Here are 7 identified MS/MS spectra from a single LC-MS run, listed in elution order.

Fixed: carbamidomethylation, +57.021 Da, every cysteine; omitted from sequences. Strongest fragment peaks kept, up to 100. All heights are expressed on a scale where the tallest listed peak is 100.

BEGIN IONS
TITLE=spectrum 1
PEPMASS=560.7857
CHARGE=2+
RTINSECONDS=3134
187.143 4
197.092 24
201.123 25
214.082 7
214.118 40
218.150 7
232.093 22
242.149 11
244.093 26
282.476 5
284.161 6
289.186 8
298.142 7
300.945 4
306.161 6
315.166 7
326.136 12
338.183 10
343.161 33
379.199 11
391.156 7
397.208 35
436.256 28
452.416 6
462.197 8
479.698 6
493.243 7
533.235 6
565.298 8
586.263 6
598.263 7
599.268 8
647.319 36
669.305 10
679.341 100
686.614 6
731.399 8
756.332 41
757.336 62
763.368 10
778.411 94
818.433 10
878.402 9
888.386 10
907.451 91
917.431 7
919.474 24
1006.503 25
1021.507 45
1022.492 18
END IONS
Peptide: VNEVNQ(+0.98)FAAK
Reliability: fairly high, 95%
Other candidates: VNEVN(+0.98)QFAAK (very low, 5%)
Theoretical neutral mass: 1119.5560 Da
Error: +0.7 ppm
Backbone bonds with an ion: 7 of 9
Protein match: Spectrin alpha chain, non-erythrocytic 1 (SPTAN1, Q13813)
Residues: 205-214
Protein's organism: Homo sapiens
Precursor neutral mass: 1119.557 Da
Interpreted peaks for the leading candidate: y6 = 679.341, y7 = 778.411, y8 = 907.451, b2 = 214.118, b3 = 343.161, y4 = 436.256, internal NE = 244.093, y2-NH3 = 201.123, b2-NH3 = 197.092, b3-NH3 = 326.136, y3 = 289.186, internal NQ(+0.98)FA = 462.197, y5 = 565.298, y2 = 218.150, a3 = 315.166

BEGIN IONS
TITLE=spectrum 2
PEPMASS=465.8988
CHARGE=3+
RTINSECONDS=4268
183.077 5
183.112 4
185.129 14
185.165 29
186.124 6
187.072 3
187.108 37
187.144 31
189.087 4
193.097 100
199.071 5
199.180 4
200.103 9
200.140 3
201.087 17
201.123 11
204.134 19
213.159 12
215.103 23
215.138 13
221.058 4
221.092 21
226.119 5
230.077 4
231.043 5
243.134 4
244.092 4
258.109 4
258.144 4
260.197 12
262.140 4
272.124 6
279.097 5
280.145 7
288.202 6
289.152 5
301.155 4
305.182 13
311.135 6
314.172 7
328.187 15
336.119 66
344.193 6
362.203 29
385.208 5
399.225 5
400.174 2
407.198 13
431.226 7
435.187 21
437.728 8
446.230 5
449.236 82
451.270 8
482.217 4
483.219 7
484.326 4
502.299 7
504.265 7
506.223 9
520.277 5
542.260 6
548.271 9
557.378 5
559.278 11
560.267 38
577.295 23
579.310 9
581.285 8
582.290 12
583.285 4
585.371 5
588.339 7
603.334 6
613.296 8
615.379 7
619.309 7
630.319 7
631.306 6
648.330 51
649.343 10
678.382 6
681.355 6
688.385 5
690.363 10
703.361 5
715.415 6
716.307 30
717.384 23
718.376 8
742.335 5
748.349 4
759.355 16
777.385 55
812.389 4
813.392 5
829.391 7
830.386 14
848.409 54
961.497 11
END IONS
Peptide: GYDVIAQ(+0.98)AQSGTGK
Reliability: high, 99%
Theoretical neutral mass: 1394.6678 Da
Error: +4.9 ppm
Backbone bonds with an ion: 11 of 13
Precursor neutral mass: 1394.675 Da
Interpreted peaks: a2 = 193.097, y5 = 449.236, b3 = 336.119, y9 = 848.409, y7 = 648.330, y6-NH3 = 560.267, y2-NH3 = 187.108, internal VI-CO = 185.165, y4 = 362.203, y6 = 577.295, internal DV = 215.103, b2 = 221.092, b4 = 435.187, y2 = 204.134, internal AQ(+0.98) = 201.087, internal DVI = 328.187, internal IA = 185.129, y3 = 305.182, internal VI = 213.159, y10 = 961.497, y6-H2O = 559.278, internal AQ = 200.103, b5 = 548.271, y7-H2O = 630.319, internal IAQ(+0.98) = 314.172, y6-H2O(2+) = 280.145, b6 = 619.309, y5-H2O = 431.226, y4-H2O = 344.193, internal AQ(+0.98)A = 272.124, y2-H2O = 186.124, y7-NH3 = 631.306, internal YD = 279.097, internal IAQ(+0.98)A = 385.208, internal DVIA = 399.225, a5 = 520.277, y6(2+) = 289.152, b7 = 748.349

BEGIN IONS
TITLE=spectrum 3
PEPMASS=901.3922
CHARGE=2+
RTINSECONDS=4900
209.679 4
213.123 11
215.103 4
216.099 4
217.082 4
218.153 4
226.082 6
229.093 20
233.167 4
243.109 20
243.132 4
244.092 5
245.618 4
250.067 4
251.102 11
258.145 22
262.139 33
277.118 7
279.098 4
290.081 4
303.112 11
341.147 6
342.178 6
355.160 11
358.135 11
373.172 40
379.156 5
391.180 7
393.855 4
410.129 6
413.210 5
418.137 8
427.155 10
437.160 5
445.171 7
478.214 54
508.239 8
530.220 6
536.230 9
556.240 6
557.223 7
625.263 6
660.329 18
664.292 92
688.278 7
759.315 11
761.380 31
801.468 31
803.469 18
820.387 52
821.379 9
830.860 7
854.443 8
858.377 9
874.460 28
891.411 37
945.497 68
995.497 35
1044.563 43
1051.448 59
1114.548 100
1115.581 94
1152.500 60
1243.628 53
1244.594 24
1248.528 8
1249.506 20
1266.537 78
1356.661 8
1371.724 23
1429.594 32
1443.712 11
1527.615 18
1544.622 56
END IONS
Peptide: SAVDYNTCAGVWSQ(+0.98)DK
Reliability: high, 99%
Theoretical neutral mass: 1800.7625 Da
Error: +4.1 ppm
Backbone bonds with an ion: 11 of 15
Protein match: YTH domain-containing family protein 2 (YTHDF2, Q9Y5A9)
Residues: 475-490
Protein's organism: Homo sapiens
Precursor neutral mass: 1800.770 Da
Interpreted peaks: y5 = 664.292, y11 = 1266.537, y10 = 1152.500, y9 = 1051.448, y13 = 1544.622, y4 = 478.214, y7 = 820.387, b4 = 373.172, y8 = 891.411, y2 = 262.139, y12 = 1429.594, b3 = 258.145, y11-NH3 = 1249.506, y13-NH3 = 1527.615, internal DY-CO = 251.102, b4-H2O = 355.160, b5 = 536.230, y11-H2O = 1248.528, a5 = 508.239, y3 = 391.180, y11-NH3(2+) = 625.263, internal VD = 215.103, internal SQ(+0.98) = 217.082, internal NT = 216.099, internal DY = 279.098

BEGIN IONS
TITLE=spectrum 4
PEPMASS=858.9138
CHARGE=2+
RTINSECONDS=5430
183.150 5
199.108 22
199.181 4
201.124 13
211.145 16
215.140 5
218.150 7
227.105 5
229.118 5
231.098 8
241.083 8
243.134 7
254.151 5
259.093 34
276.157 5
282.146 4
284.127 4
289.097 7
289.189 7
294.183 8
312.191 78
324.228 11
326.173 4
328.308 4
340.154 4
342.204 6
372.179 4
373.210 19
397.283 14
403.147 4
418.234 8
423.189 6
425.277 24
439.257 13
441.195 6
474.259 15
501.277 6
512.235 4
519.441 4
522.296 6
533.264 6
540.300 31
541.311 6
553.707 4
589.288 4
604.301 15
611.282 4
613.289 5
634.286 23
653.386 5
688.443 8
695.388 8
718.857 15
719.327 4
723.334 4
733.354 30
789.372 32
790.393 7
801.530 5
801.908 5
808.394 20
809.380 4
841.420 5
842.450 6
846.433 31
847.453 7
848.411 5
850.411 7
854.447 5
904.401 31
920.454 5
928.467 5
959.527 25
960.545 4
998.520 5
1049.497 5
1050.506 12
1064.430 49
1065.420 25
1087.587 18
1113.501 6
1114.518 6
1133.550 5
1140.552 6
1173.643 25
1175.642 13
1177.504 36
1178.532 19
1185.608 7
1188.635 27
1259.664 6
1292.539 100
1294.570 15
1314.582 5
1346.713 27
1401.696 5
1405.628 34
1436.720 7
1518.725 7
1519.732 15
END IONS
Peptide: TPLIDLCDGQADQ(+0.98)AAK
Reliability: high, 99%
Theoretical neutral mass: 1715.8036 Da
Error: +5.5 ppm
Backbone bonds with an ion: 13 of 15
Protein match: Constitutive coactivator of PPAR-gamma-like protein 1 (FAM120A, Q9NZB2)
Residues: 819-834
Protein's organism: Homo sapiens
Precursor neutral mass: 1715.813 Da
Interpreted peaks: y12 = 1292.539, b3 = 312.191, y10 = 1064.430, y11 = 1177.504, y13 = 1405.628, y8 = 789.372, b5 = 540.300, y9 = 904.401, b4 = 425.277, b2 = 199.108, y15(2+) = 808.394, internal PL = 211.145, y6 = 604.301, a4 = 397.283, internal PLID = 439.257, y2-NH3 = 201.124, internal PLI = 324.228, b3-H2O = 294.183, y4 = 418.234, y14 = 1518.725, y2 = 218.150, y3 = 289.189, prec-NH3(2+) = 850.411, y5 = 533.264, b5-H2O = 522.296, internal LID = 342.204, b6 = 653.386, internal PL-CO = 183.150, internal ID = 229.118

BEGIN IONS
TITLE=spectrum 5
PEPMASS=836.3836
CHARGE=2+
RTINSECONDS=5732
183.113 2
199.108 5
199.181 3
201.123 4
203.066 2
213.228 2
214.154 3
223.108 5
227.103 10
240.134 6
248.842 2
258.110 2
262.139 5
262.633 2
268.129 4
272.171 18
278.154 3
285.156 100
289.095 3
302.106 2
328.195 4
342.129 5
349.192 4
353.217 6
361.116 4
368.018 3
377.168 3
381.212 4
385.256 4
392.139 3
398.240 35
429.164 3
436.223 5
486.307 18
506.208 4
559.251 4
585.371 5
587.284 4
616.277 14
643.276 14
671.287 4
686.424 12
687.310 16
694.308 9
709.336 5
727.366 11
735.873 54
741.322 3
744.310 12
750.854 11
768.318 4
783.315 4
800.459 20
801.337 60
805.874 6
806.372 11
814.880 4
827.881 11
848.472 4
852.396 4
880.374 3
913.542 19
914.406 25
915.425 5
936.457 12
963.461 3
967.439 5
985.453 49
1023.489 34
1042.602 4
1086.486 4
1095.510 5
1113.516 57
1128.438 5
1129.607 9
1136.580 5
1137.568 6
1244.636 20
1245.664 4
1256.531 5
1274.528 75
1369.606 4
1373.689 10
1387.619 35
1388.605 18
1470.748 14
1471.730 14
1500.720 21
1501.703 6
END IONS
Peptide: (+43.01)-Q(+0.98)LLCGAAIGTHEDDK
Reliability: fairly high, 95%
Theoretical neutral mass: 1670.7570 Da
Error: -2.6 ppm
Backbone bonds with an ion: 10 of 14
Protein match: Inosine-5'-monophosphate dehydrogenase 2 (IMPDH2, P12268)
Residues: 243-257
Protein's organism: Homo sapiens
Precursor neutral mass: 1670.753 Da
Interpreted peaks: y7 = 801.337, y11 = 1113.516, y9 = 985.453, y8 = 914.406, b6 = 687.310, y5 = 643.276, b5 = 616.277, y6 = 744.310, prec-NH3(2+) = 827.881, y9-H2O = 967.439, y12-NH3 = 1256.531, y11-H2O = 1095.510, y2 = 262.139, b3-H2O = 381.212, b4 = 559.251, y4 = 506.208, b2-H2O = 268.129, y13-NH3 = 1369.606, y7-H2O = 783.315, y3 = 377.168, b7-NH3 = 741.322, internal CGA = 289.095

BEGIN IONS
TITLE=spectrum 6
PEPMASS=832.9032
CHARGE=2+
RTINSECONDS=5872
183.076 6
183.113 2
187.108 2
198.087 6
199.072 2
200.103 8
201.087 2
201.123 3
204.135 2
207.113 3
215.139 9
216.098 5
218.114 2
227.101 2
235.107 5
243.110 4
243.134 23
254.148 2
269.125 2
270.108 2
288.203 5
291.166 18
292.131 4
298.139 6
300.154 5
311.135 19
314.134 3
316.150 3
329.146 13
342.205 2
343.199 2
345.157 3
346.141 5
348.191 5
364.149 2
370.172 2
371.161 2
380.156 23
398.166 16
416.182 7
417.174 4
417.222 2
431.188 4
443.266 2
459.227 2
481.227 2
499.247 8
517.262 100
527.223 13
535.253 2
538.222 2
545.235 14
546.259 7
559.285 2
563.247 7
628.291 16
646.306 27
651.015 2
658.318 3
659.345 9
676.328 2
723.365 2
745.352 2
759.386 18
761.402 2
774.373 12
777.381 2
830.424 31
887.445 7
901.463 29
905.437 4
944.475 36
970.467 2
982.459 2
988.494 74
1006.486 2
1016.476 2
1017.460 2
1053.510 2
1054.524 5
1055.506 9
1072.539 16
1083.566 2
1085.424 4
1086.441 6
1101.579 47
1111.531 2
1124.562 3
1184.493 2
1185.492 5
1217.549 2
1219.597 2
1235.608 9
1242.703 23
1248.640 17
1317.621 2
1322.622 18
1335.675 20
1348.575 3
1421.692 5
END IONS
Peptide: EAQSFISAAIEPESGK at M+1
Reliability: fairly high, 90%
Theoretical neutral mass: 1662.8101 Da
Backbone bonds with an ion: 12 of 15
Protein match: Splicing regulatory glutamine/lysine-rich protein 1 (SREK1, Q8WXA9)
Residues: 168-183
Protein's organism: Homo sapiens
Precursor neutral mass: 1663.792 Da (M+1 peak)
Interpreted peaks: y5 = 517.262, y10 = 988.494, y11 = 1101.579, y8 = 830.424, y9 = 901.463, y6 = 646.306, y13 = 1335.675, b3-H2O = 311.135, y7 = 759.386, y3 = 291.166, y12 = 1248.640, y6-H2O = 628.291, b4-H2O = 398.166, b5-H2O = 545.235, b3 = 329.146, y13-H2O(2+) = 659.345, y5-H2O = 499.247, internal AQ = 200.103, b5 = 563.247, b4 = 416.182, b2-H2O = 183.076, internal QS-H2O = 198.087, internal QS = 216.098, internal SF = 235.107, internal SFI = 348.191, b9 = 905.437, internal IS = 201.123, internal PES = 314.134, b6-H2O = 658.318, internal SF-CO = 207.113, b2 = 201.087, y14-H2O(2+) = 723.365, y2 = 204.135, a5 = 535.253, y11-H2O = 1083.566, b7-H2O = 745.352, b6 = 676.328, internal ISAA = 343.199, internal IS-H2O = 183.113, y2-NH3 = 187.108, internal EP = 227.101
Looks chimeric with: LEVSYQGLDIENQR (2+), giving b2 = 243.134, b3 = 342.205, y3 = 417.222, y4 = 546.259, y6 = 774.373, b7 = 777.381, y8 = 944.475, y9 = 1072.539, y10 = 1235.608

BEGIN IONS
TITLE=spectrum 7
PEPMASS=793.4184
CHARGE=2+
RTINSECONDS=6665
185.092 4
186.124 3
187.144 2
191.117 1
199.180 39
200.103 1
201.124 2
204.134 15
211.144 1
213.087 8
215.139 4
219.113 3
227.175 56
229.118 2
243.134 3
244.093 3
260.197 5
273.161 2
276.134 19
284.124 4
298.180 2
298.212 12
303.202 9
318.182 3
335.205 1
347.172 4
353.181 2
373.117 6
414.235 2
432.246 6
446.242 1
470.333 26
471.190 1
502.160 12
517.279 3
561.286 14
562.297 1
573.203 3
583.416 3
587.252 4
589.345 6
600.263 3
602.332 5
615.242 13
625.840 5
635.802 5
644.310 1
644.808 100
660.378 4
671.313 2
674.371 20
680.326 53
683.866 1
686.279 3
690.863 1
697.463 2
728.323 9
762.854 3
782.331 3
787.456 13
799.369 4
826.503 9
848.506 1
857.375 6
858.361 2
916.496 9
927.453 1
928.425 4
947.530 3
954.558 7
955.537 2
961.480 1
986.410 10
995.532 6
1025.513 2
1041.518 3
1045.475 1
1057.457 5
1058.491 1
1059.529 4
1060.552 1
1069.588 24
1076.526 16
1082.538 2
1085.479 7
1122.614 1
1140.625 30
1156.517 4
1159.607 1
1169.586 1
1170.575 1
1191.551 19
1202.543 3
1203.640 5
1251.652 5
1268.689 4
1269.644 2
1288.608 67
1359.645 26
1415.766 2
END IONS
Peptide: LLAPDCEIIQ(+0.98)EVGK
Reliability: high, 99%
Theoretical neutral mass: 1584.8069 Da
Error: +9.7 ppm
Backbone bonds with an ion: 11 of 13
Protein match: Exosome complex component RRP40 (EXOSC3, Q9NQT5)
Residues: 210-223
Protein's organism: Homo sapiens
Precursor neutral mass: 1584.822 Da
Interpreted peaks: y11(2+) = 644.808, y11 = 1288.608, b2 = 227.175, y12(2+) = 680.326, a2 = 199.180, y12 = 1359.645, y6 = 674.371, y10 = 1191.551, y9 = 1076.526, y2 = 204.134, y5 = 561.286, y7 = 787.456, internal PDCEI = 615.242, b3 = 298.212, internal PDCE = 502.160, y8 = 916.496, y3 = 303.202, internal PDCEII = 728.323, internal PD = 213.087, internal PDC = 373.117, y4 = 432.246, y11-H2O(2+) = 635.802, b7 = 799.369, internal APD = 284.124, internal EI-CO = 215.139, internal PD-CO = 185.092, internal EI = 243.134, y2-H2O = 186.124, y4-H2O = 414.235, internal EV-CO = 201.124, internal EV = 229.118

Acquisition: The biological material was derived from Homo sapiens. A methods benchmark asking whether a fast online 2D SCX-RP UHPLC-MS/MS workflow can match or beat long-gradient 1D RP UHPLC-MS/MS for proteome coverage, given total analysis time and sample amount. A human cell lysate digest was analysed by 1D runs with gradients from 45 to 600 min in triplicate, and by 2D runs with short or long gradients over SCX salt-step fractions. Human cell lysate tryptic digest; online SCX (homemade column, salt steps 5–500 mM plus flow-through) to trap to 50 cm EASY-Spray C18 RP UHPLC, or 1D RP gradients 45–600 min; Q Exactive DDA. Recorded for this sample: run type: fraction series; material: cell lysate tryptic digest; method: 2D SCX-RP UHPLC-MS/MS, long gradients; fraction: SCX 10 mM salt step. Proteolysis was carried out with trypsin. The spectra were recorded with HCD fragmentation.